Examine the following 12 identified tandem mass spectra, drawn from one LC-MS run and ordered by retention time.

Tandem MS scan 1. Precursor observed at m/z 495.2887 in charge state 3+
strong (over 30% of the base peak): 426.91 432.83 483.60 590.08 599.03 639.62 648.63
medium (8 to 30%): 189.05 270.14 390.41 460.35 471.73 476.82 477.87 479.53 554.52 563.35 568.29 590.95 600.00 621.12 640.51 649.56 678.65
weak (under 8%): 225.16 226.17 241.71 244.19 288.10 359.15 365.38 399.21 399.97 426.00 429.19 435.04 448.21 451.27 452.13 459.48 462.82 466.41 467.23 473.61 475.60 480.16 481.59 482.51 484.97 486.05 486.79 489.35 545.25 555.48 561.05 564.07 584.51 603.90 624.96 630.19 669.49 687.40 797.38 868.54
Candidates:
1) STVAEKAPAEKKPK: almost certain
Modifications: none
Chemical formula: C65H114N18O21
Calculated monoisotopic mass: 1482.8406 Da
Matched intensity: 50%
Explained peaks:
b2: 189.05
y2: 244.19
b3-H2O: 270.14
b3: 288.10
b4: 359.15
y7-H2O(2+): 390.41
y7(2+): 399.21
y12(3+): 432.83
y10-H2O(2+): 554.52
y10(2+): 563.35
y11-H2O(2+): 590.08
y11(2+): 599.03
b12(2+): 621.12
y12-H2O(2+): 639.62
y12(2+): 648.63
b7: 687.40
y7: 797.38
y8: 868.54

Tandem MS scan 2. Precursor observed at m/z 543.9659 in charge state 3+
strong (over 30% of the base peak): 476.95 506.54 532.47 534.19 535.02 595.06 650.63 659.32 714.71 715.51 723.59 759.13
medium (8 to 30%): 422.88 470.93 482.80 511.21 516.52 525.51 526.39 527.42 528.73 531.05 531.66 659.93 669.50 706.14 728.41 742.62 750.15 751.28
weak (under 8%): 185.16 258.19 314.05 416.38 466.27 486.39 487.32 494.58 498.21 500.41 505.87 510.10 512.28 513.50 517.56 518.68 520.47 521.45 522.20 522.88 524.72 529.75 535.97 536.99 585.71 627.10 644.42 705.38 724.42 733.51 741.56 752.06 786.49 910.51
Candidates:
1) LAQESKEAEQLKQK: almost certain
Modifications: none
Chemical formula: C69H120N20O25
Calculated monoisotopic mass: 1628.8733 Da
Matched intensity: 33%
Explained peaks:
b2: 185.16
y2-NH3: 258.19
y7(2+): 422.88
y12(3+): 482.80
y13(3+): 506.54
b5-H2O: 511.21
y4: 516.52
y10(2+): 595.06
y5: 644.42
y11(2+): 659.32
b12-H2O(2+): 669.50
y12(2+): 723.59
b13(2+): 742.62
y13(2+): 759.13
b7: 786.49

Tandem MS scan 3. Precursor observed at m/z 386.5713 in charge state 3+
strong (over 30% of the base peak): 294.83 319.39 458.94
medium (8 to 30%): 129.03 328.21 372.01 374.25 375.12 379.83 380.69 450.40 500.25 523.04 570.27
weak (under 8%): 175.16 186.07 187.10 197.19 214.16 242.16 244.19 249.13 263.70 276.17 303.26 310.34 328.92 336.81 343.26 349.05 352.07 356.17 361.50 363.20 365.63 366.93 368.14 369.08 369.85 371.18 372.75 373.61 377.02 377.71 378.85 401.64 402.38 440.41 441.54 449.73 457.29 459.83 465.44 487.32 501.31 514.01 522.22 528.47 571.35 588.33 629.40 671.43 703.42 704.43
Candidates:
1) LKNVDTIAKR: almost certain
Modifications: none
Chemical formula: C50H92N16O15
Calculated monoisotopic mass: 1156.6928 Da
Matched intensity: 46%
Explained peaks:
y1: 175.16
a2: 214.16
b2: 242.16
y5(2+): 294.83
y2: 303.26
a3: 328.21
y3: 374.25
y8(2+): 458.94
y4: 487.32
y9(2+): 523.04
b5: 570.27
y5: 588.33
b6: 671.43
y6: 703.42
y6+i: 704.43

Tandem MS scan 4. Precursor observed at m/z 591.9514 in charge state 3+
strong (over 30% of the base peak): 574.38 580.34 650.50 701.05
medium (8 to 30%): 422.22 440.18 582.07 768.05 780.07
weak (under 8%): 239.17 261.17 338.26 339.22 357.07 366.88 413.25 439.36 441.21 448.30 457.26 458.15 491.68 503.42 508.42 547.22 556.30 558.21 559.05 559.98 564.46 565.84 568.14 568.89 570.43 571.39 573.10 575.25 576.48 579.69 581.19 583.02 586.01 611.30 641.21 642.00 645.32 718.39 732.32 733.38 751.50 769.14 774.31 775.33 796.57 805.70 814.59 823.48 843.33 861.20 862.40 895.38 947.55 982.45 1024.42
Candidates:
1) QSGTTPGYSYSAANKNK: almost certain
Modifications: none
Chemical formula: C75H116N22O28
Calculated monoisotopic mass: 1772.8329 Da
Matched intensity: 51%
Explained peaks:
b4-NH3: 357.07
b9(2+): 440.18
y8(2+): 448.30
b5-H2O: 457.26
y9(2+): 491.68
y4: 503.42
y5: 574.38
y5+i: 575.25
b7-H2O: 611.30
y6: 645.32
y12(2+): 650.50
y13(2+): 701.05
y7: 732.32
y7+i: 733.38
y14(2+): 751.50
b8-H2O: 774.31
b8-H2O+i: 775.33
y15(2+): 780.07
y16(2+): 823.48
y8: 895.38

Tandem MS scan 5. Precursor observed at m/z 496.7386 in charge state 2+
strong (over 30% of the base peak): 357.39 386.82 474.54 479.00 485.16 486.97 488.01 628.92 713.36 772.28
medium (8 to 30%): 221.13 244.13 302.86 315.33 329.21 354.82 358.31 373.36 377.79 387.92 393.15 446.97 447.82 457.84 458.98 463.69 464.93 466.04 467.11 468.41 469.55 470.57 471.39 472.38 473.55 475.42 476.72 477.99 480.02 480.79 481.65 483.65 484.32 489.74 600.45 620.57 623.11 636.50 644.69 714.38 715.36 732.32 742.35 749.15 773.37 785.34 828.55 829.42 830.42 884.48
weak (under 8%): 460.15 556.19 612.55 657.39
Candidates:
1) YGGDEINPK: almost certain
Modifications: none
Chemical formula: C43H65N11O16
Calculated monoisotopic mass: 991.4611 Da
Matched intensity: 30%
Explained peaks:
b2: 221.13
y2: 244.13
y7(2+): 386.82
b4: 393.15
y4: 471.39
y4+i: 472.38
p-H2O(2+): 488.01
y5: 600.45
b7-NH3: 732.32
y7: 772.28
y7+i: 773.37
y8: 829.42
y8+i: 830.42

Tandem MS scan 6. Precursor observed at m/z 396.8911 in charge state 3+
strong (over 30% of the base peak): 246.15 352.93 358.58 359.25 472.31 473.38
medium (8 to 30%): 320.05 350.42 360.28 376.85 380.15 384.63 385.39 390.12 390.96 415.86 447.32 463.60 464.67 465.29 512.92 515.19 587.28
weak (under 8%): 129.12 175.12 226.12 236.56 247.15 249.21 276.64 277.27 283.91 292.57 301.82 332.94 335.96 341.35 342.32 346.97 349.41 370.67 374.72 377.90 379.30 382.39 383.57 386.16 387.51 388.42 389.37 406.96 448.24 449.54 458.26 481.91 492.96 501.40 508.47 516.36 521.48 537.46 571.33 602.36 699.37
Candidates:
1) DKKETDLIAR: almost certain
Modifications: none
Chemical formula: C50H89N15O18
Calculated monoisotopic mass: 1187.6510 Da
Matched intensity: 42%
Explained peaks:
y1: 175.12
b2-H2O: 226.12
y2: 246.15
b6-H2O(2+): 350.42
y9(3+): 358.58
y3: 359.25
y3+i: 360.28
b7(2+): 415.86
y4: 472.31
b4: 501.40
y9(2+): 537.46
y5: 587.28
b5: 602.36

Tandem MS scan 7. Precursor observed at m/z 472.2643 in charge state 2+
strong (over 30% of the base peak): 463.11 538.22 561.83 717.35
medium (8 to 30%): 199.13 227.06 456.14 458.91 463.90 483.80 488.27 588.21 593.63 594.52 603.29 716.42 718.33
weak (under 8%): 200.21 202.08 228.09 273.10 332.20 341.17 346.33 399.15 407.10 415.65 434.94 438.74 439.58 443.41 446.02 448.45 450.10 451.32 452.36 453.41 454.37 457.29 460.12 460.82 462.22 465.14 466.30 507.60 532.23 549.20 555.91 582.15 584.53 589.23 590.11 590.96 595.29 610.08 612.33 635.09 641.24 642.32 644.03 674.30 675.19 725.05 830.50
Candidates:
1) ILNDGVNAK: almost certain
Modifications: none
Chemical formula: C40H70N12O14
Calculated monoisotopic mass: 942.5134 Da
Matched intensity: 42%
Explained peaks:
a2: 199.13
b2: 227.06
y3: 332.20
b3: 341.17
b4: 456.14
b4+i: 457.29
p-H2O(2+): 463.11
y5: 488.27
y6: 603.29
b6: 612.33
y7: 717.35
y7+i: 718.33
y8: 830.50

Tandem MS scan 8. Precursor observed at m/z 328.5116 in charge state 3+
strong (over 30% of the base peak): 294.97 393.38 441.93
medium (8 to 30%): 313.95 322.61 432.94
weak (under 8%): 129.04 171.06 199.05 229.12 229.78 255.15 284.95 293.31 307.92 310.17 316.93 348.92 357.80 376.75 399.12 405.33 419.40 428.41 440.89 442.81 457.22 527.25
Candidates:
1) TPAEKFYK: almost certain
Modifications: none
Chemical formula: C47H70N10O13
Calculated monoisotopic mass: 982.5124 Da
Matched intensity: 85%
Explained peaks:
y1-H2O: 129.04
a2: 171.06
b2: 199.05
y3(2+): 229.12
y4(2+): 293.31
y7(3+): 294.97
y2: 310.17
p-H2O(3+): 322.61
y6(2+): 393.38
b4: 399.12
y7-H2O(2+): 432.94
y7(2+): 441.93
y3: 457.22
b5: 527.25

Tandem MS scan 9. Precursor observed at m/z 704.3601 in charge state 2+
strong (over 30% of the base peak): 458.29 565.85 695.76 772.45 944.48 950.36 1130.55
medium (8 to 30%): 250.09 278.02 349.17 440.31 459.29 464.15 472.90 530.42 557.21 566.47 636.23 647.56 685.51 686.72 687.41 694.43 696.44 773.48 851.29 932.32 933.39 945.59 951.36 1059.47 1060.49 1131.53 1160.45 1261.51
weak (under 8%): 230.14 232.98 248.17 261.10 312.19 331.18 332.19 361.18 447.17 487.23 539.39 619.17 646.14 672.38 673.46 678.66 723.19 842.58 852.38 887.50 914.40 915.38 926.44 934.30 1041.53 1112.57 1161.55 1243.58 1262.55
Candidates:
1) NYADGDSKVPLTK: almost certain
Modifications: none
Chemical formula: C61H98N16O22
Calculated monoisotopic mass: 1406.7042 Da
Matched intensity: 85%
Explained peaks:
y2-H2O: 230.14
y2: 248.17
a2: 250.09
b2-NH3: 261.10
b2: 278.02
b3-H2O: 331.18
b3: 349.17
y3: 361.18
y4-H2O: 440.31
b4-NH3: 447.17
y4: 458.29
y4+i: 459.29
b4: 464.15
y9(2+): 472.90
y10(2+): 530.42
y5-H2O: 539.39
y5: 557.21
y11(2+): 565.85
b6-NH3: 619.17
b6: 636.23
y12(2+): 647.56
y6: 685.51
p-H2O(2+): 695.76
b7: 723.19
y7: 772.45
y7+i: 773.48
b8: 851.29
b8+i: 852.38
y8: 887.50
y9-H2O: 926.44
b9-H2O: 932.32
y9: 944.48
y9+i: 945.59
b9: 950.36
b9+i: 951.36
y10-H2O: 1041.53
y10: 1059.47
y10+i: 1060.49
y11-H2O: 1112.57
y11: 1130.55
y11+i: 1131.53
b11: 1160.45
b11+i: 1161.55
b12-H2O: 1243.58
b12: 1261.51
b12+i: 1262.55

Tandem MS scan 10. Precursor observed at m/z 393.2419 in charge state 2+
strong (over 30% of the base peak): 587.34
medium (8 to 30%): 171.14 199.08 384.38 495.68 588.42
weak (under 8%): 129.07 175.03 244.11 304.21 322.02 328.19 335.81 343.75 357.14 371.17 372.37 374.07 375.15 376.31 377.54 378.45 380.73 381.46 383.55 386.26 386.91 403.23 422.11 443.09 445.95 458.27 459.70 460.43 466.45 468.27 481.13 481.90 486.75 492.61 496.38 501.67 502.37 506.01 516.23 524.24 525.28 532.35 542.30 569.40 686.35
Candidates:
1) VVETLPK: almost certain
Modifications: none
Chemical formula: C36H64N8O11
Calculated monoisotopic mass: 784.4695 Da
Matched intensity: 70%
Explained peaks:
a2: 171.14
b2: 199.08
y2: 244.11
b3: 328.19
p-H2O(2+): 384.38
y4: 458.27
y5-H2O: 569.40
y5: 587.34
y5+i: 588.42
y6: 686.35

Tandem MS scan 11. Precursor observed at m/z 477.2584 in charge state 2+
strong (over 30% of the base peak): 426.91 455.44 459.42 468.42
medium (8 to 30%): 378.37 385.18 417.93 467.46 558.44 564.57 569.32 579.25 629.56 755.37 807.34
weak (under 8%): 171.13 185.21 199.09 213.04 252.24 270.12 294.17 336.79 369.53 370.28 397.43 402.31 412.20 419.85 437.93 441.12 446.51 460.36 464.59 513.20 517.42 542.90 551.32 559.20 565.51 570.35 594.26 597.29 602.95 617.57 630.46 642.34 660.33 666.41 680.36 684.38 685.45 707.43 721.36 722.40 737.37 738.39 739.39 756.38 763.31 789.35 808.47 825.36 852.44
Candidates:
1) TPADKFFK: almost certain
Modifications: none
Chemical formula: C46H68N10O12
Calculated monoisotopic mass: 952.5018 Da
Matched intensity: 49%
Explained peaks:
a2: 171.13
b2: 199.09
b3: 270.12
y2: 294.17
y6(2+): 378.37
b4: 385.18
y7-H2O(2+): 417.93
y7(2+): 426.91
p-H2O(2+): 468.42
b5: 513.20
y4-H2O: 551.32
y4: 569.32
y4+i: 570.35
b6-H2O: 642.34
b6: 660.33
y5-H2O: 666.41
y5: 684.38
y5+i: 685.45
y6-H2O: 737.37
y6: 755.37
y6+i: 756.38
b7-H2O: 789.35
b7: 807.34
b7+i: 808.47
y7: 852.44

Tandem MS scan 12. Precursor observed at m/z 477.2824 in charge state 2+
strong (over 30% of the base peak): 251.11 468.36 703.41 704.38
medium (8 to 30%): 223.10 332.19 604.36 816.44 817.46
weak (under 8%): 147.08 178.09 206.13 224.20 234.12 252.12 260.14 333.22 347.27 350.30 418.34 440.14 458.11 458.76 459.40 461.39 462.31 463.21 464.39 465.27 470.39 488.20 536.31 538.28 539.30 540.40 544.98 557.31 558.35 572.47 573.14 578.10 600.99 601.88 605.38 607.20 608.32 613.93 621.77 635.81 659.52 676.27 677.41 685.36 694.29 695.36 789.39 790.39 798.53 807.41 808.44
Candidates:
1) HIVWASIK: almost certain
Modifications: none
Chemical formula: C46H72N12O10
Calculated monoisotopic mass: 952.5494 Da
Matched intensity: 81%
Explained peaks:
a2: 223.10
b2: 251.11
b3-H2O: 332.19
b3: 350.30
y4: 418.34
p-H2O(2+): 468.36
y5: 604.36
y5+i: 605.38
b5: 607.20
b5+i: 608.32
b6-H2O: 676.27
b6-H2O+i: 677.41
y6-H2O: 685.36
b6: 694.29
b6+i: 695.36
y6: 703.41
y6+i: 704.38
b7-H2O: 789.39
b7: 807.41
b7+i: 808.44
y7: 816.44
y7+i: 817.46

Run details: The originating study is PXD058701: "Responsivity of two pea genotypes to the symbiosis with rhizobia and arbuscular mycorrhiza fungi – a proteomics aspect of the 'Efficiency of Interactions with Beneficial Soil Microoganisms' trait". The sample is from Lathyrus oleraceus. The study compares root proteome responses of a highly symbiotically responsive pea genotype (k-8274) and a low-responsive genotype (k-3358) grown in non-sterile soil. Plants were left uninoculated, given mineral nitrogen, inoculated with rhizobia, or co-inoculated with rhizobia and arbuscular mycorrhizal fungi, and roots were harvested after four weeks. This deposit holds only a subset of runs (control and rhizobia plus AMF). Roots ground frozen, phenol extraction with methanol/ammonium acetate precipitation, TCEP/iodoacetamide, trypsin digestion, C18 stage-tip cleanup; label-free nanoLC (PepMap C18) DDA on LTQ-Orbitrap XL. Peptides were generated by digestion with trypsin. Note that fragmentation was by CID. MS2 resolution: low (0.5 m/z tolerance).